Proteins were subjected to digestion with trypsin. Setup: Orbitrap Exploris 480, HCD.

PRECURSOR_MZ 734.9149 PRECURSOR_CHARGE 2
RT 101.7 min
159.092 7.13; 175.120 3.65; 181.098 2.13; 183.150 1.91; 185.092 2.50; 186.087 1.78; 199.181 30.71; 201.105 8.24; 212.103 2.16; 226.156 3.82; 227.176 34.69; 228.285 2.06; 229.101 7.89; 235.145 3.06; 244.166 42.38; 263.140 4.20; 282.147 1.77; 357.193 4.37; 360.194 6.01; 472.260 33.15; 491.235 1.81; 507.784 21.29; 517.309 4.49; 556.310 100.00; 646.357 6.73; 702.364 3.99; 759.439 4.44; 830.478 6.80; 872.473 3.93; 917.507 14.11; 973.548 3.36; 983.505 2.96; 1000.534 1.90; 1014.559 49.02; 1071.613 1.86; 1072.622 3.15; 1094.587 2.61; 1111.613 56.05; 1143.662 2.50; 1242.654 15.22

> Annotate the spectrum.
175.120,y1
517.309,y4
646.357,y5
759.439,y6
830.478,y7
917.507,y8
1014.559,y9
507.784,y9++
1111.613,y10
556.310,y10++
1242.654,y11
227.176,b2
1094.587,y10-NH3
199.181,a2
185.092,internal PS
201.105,internal MP-CO
229.101,internal MP
282.147,internal PPS

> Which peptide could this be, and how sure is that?
IIMPPSALEQLTR (99%)

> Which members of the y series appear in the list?
y1, y4, y5, y6, y7, y8, y9, y10 and y11.